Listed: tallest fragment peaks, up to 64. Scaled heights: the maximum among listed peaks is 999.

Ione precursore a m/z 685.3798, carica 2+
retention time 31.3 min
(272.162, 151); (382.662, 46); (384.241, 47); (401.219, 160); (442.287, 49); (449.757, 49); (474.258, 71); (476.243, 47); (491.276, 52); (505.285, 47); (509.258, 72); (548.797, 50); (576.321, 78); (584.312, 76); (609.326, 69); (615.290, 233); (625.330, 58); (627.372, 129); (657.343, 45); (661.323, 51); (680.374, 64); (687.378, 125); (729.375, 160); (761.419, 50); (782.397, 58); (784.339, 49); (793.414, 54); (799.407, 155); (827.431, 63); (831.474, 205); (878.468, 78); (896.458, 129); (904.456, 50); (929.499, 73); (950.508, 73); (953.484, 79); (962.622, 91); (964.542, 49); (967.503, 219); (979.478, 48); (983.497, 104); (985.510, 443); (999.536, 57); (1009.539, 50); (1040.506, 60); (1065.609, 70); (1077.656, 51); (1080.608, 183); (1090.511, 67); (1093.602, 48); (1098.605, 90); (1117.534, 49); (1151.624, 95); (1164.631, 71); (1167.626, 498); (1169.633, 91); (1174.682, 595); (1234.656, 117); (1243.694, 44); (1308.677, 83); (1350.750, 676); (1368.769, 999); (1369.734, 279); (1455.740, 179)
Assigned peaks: 272.162 = b3, 548.797 = b11²⁺, 576.321 = y12-H2O²⁺, 584.312 = b12²⁺, 609.326 = y6, 680.374 = y7, 761.419 = b8, 827.431 = y8, 967.503 = y10-H2O, 985.510 = y10, 999.536 = b10, 1098.605 = y11, 1151.624 = y12-H2O, 1167.626 = b12, 1169.633 = y12
Likeliest peptide: SLALGTFAHTPALA [99%]
Formula: C63H100N16O18
Precursor error: +3.6 ppm
Intensity explained: 25%
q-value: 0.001
Protein: Insulin-like growth factor-binding protein complex acid labile subunit (IGFALS, P35858)
Position in protein: 136-149
Organism: Homo sapiens
Neutral mass: 1368.745 Da
Order not shown by the fragments: S1-L2, G5-T6, H9-T10, L13-A14

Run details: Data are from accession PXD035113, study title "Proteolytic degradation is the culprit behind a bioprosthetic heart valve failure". Source organism: Homo sapiens. The proteins were cleaved with trypsin. Spectra were acquired on maXis.